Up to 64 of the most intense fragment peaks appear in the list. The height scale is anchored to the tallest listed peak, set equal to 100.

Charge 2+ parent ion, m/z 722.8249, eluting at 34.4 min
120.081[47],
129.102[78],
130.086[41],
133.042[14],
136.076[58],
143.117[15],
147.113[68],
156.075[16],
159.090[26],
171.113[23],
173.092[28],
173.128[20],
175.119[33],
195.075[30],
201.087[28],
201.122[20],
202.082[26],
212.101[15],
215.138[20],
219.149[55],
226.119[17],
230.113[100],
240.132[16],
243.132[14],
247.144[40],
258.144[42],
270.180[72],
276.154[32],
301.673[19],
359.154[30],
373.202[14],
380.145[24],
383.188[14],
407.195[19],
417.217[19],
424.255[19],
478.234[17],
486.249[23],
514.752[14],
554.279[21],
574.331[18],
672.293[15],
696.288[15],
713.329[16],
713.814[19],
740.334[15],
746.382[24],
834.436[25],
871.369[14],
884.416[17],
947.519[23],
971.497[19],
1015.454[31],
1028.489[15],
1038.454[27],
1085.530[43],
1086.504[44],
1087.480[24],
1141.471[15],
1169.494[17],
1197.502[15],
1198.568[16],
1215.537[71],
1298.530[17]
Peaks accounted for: 230.113 is b(2), 129.102 is y(1)-H2O, 1215.537 is y(11), 147.113 is y(1), 1086.504 is y(10), 258.144 is y(2)-H2O, 130.086 is y(1)-NH3, 276.154 is y(2), 1015.454 is y(9), 359.154 is b(3), 1038.454 is b(10), 713.814 is precursor-H2O++, 407.195 is y(3), 1169.494 is b(11), 478.234 is y(4), 1298.530 is b(12), 884.416 is y(8), 212.101 is b(2)-H2O, 672.293 is y(12)++
Top hit: TQEAMEAALAMEK plus a sodium ion in place of a proton (+21.982 Da), site not determined (fairly high)

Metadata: The sample comes from Mus musculus. Sample conditions: material: prostate tissue small extracellular vesicles; extract: ultracentrifugation with iodixanol density cushion. Digestion: trypsin. Acquired on Q Exactive HF with HCD.